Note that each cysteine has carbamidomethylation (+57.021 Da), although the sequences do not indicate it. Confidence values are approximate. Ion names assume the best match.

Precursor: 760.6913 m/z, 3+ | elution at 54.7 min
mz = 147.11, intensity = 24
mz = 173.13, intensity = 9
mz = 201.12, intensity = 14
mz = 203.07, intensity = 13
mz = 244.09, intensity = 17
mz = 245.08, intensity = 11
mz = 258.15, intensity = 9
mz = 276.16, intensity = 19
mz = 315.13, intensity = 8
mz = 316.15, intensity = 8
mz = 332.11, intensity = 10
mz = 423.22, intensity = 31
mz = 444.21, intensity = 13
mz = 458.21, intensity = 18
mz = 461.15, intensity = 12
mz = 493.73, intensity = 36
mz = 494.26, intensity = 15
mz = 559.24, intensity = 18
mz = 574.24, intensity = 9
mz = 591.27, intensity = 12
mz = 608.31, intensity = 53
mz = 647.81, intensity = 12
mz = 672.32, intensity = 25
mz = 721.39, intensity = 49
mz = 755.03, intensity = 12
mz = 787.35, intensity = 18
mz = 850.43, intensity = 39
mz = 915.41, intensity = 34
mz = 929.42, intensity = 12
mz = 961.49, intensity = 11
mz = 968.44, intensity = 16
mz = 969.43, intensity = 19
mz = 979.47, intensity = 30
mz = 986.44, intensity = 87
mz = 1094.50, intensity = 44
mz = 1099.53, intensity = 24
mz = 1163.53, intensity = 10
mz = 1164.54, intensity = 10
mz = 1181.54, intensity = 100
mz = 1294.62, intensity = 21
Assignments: 147.11 -> y1; 276.16 -> y2; 423.22 -> y3; 494.26 -> y4; 608.31 -> y5; 721.39 -> y6; 850.43 -> y7; 979.47 -> y8; 1094.50 -> y9; 1181.54 -> y10; 591.27 -> y10(2+); 1294.62 -> y11; 647.81 -> y11(2+); 201.12 -> b2; 316.15 -> b3; 444.21 -> b4; 559.24 -> b5; 672.32 -> b6; 787.35 -> b7; 915.41 -> b8; 986.44 -> b9; 1099.53 -> b10; 258.15 -> y2-H2O; 1163.53 -> y10-H2O; 968.44 -> b9-H2O; 969.43 -> b9-NH3; 173.13 -> a2; 203.07 -> int(SD); 244.09 -> int(DQ); 245.08 -> int(DE); 315.13 -> int(DQA); 332.11 -> int(SDE); 461.15 -> int(SDEE); 1164.54 -> y10-H2O 13C
Top hit: LSDQDLDQALSDEELNAFQ(+0.98)K 99%
Share of listed intensity explained: 90%
Precursor neutral mass: 2279.052 Da
Order taken from the database: L1-S2

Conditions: This one is from Homo sapiens. Protein digestion was performed with trypsin. Ions fragmented via HCD.